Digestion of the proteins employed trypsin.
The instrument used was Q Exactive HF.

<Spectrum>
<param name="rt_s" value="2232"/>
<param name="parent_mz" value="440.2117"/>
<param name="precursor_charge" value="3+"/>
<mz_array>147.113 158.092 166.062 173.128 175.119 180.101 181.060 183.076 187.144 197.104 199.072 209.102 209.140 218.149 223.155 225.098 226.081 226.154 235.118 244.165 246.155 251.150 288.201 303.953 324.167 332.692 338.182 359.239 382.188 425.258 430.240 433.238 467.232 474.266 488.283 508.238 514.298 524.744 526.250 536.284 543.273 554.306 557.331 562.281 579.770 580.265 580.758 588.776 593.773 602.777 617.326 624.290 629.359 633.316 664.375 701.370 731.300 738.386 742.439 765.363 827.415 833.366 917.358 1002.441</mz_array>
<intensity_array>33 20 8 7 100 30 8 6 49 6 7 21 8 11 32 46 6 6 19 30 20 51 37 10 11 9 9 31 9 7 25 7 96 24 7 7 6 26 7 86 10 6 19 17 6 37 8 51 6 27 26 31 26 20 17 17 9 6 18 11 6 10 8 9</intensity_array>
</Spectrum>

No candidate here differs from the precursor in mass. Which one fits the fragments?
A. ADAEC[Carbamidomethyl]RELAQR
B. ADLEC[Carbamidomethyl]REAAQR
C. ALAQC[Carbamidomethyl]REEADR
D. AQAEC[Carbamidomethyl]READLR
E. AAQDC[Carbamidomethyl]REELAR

E (AAQDC[Carbamidomethyl]REELAR). Number of matched b and y ions: 2 for A, 2 for B, 2 for C, 5 for D and 9 for E.

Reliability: confident
Peak identities:
175.119: y1
467.232: y7^2
588.776: y9^2
580.265: y9-NH3^2
359.239: y3
624.290: y10^2
617.326: y5
524.744: y8^2
158.092: y1-NH3
246.155: y2
488.283: y4
579.770: y9-H2O^2